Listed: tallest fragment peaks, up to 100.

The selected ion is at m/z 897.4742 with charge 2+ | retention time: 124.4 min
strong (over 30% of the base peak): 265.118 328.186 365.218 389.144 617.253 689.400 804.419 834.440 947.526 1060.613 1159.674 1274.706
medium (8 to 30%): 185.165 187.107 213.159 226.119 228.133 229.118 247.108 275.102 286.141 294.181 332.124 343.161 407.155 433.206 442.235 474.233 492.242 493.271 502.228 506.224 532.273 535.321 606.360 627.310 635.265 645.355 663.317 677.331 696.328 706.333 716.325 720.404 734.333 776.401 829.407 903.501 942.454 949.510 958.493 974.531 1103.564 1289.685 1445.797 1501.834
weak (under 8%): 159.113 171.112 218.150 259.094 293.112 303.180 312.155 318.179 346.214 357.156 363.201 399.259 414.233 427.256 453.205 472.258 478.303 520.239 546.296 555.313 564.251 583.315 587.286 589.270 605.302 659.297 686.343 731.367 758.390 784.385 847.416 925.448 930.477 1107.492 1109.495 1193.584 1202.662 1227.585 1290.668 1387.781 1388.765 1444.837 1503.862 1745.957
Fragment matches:
m/z 294.181: y(2) +FK
m/z 365.218: y(3) +A
m/z 478.303: y(4) +I
m/z 535.321: y(5) +G
m/z 606.360: y(6) +A
m/z 720.404: y(7) +N
m/z 834.440: y(8) +N
m/z 947.526: y(9) +I
m/z 1060.613: y(10) +L
m/z 1159.674: y(11) +V
m/z 1274.706: y(12) +D
m/z 1387.781: y(13) +L
m/z 1501.834: y(15) +GG
m/z 293.112: b(2) +EY
m/z 407.155: b(4) +GG
m/z 520.239: b(5) +L
m/z 635.265: b(6) +D
m/z 734.333: b(7) +V
m/z 847.416: b(8) +L
m/z 275.102: b(2)-H2O
m/z 332.124: b(3)-H2O
m/z 389.144: b(4)-H2O
m/z 502.228: b(5)-H2O
m/z 617.253: b(6)-H2O
m/z 716.325: b(7)-H2O
m/z 829.407: b(8)-H2O
m/z 265.118: a(2)
m/z 492.242: a(5)
m/z 171.112: internal GL
m/z 228.133: internal IN
m/z 229.118: internal LD
m/z 286.141: internal GLD
m/z 343.161: internal GGLD
Best hit: EYGGLDVLINNAGIAFK
Estimated confidence: 99%
Modified residues: none | Chemical formula: C82H128N20O25 | Theoretical neutral mass: 1792.9359 Da | Explained intensity: 54% | Bond coverage: 13 of 16 | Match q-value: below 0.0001 | Order not fixed by the main ion series: E1-Y2, F16-K17
Likely also present: VIDVFAMPQSGTGVSVEAVDPVFQAK, charge 3, m/z 897.79; its peaks: b(2) 213.159, y(2) 218.150, b(3) 328.186, b(4) 427.256, y(4) 493.271, b(6) 645.355, y(6) 689.400, b(7) 776.401, y(7) 804.419, y(9) 974.531, y(10) 1103.564

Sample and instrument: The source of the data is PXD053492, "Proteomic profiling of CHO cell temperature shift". The sample is from Cricetulus griseus. Conditions of this sample: strain: CHO-K1 (monoclonal antibody producing); material: cells; medium: SFM-II; treatment: temperature shift to 31 °C. Digestion of the proteins employed trypsin. The mass spectrometer used was Orbitrap Eclipse, with HCD as the fragmentation method.